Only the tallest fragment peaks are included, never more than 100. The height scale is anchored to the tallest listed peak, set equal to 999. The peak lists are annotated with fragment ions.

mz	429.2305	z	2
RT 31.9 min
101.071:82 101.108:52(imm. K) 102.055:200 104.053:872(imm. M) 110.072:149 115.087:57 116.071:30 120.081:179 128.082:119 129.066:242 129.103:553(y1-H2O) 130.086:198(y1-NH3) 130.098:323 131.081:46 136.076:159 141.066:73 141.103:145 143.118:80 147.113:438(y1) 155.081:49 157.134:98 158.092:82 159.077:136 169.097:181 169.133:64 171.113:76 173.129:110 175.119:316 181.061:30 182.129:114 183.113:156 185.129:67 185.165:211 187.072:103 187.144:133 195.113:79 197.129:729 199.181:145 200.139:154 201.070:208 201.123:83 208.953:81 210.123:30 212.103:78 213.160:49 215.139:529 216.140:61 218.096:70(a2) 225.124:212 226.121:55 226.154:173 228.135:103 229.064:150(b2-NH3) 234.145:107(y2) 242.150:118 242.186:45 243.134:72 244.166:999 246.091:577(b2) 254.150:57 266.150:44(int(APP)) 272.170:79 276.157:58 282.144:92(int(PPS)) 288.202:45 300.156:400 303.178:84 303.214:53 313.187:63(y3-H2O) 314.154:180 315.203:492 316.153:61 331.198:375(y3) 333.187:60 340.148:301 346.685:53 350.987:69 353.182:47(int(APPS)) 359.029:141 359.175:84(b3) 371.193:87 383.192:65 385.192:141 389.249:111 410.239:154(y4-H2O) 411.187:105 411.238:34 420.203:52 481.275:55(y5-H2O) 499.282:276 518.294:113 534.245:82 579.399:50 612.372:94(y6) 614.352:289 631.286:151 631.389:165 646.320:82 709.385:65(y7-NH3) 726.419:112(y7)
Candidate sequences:
1. MNLAPPSK (0.99)
Error: -1.4 ppm; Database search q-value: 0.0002

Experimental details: The sample was taken from Drosophila melanogaster. enzyme=trypsin. Fragmentation was carried out by HCD, with Q Exactive as the instrument.